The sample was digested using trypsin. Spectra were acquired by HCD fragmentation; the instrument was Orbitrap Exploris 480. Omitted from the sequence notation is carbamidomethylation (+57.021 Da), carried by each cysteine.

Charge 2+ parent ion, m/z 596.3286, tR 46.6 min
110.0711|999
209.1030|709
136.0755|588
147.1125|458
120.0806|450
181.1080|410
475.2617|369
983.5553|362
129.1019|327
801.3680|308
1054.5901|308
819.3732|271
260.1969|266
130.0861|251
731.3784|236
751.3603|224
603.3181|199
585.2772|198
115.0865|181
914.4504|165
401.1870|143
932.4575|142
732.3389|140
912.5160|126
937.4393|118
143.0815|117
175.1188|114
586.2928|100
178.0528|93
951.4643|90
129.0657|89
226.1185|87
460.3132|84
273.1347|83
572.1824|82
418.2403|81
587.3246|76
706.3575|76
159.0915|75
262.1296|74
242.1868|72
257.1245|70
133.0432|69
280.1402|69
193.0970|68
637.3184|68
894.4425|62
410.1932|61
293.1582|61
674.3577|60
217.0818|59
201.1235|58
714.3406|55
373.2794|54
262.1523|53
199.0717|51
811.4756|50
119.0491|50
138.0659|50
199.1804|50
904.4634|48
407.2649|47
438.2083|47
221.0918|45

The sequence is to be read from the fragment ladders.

Precursor: m/z 596.3286; charge: 2+; neutral mass: 1190.643 Da.

y-ion series, C-terminus onward, starting at 19.018 (water plus a proton):
y1 147.1125: +128.0947 = K
y2 260.1969: +113.0844 = L/I
y3 373.2794: +113.0825 = L/I
y4 460.3132: +87.0338 = S
y 811.4756: +351.1624 = an open gap
y 912.5160: +101.0404 = T
y 983.5553: +71.0393 = A
y 1054.5901: +71.0348 = A
MH+ minus the last y ion: 137.06 = H

b-ion series, N-terminus onward, starting at 1.007 (a proton):
b2 209.1030: +208.0957 = a mass that would fit A + H
b3 280.1402: +71.0372 = A
b5 438.2083: +158.0681 = a mass that would fit A + S, or G + T
b6 585.2772: +147.0689 = F
b7 732.3389: +147.0617 = F
b8 819.3732: +87.0343 = S
b9 932.4575: +113.0843 = L/I
Step from the last b ion to MH+ less water: 241.18 = a mass that would fit K + L/I

The complement of y 811.4756 lies 57.03 from b 438.2083: G

Match: HAATGFFSIIK, calculated mass 1190.645 Da. The mass differences alone cannot distinguish L from I.

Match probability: 99%
Ion assignments: {"147.1125": "y1", "260.1969": "y2", "373.2794": "y3", "460.3132": "y4", "811.4756": "y7", "912.5160": "y8", "983.5553": "y9", "1054.5901": "y10", "209.1030": "b2", "280.1402": "b3", "438.2083": "b5", "585.2772": "b6", "732.3389": "b7", "819.3732": "b8", "410.1932": "b8(2+)", "932.4575": "b9", "129.1019": "y1-H2O", "130.0861": "y1-NH3", "242.1868": "y2-H2O", "262.1296": "b3-H2O", "714.3406": "b7-H2O", "801.3680": "b8-H2O", "401.1870": "b8-H2O(2+)", "914.4504": "b9-H2O", "181.1080": "a2", "904.4634": "a9", "587.3246": "p-H2O(2+)", "201.1235": "internal SI", "110.0711": "immonium H", "120.0806": "immonium F"}
Probably mixed in: AANWNDDFIK (2+), giving b2 143.0815, b3 257.1245, y3 407.2649, y5 637.3184, y6 751.3603, y7 937.4393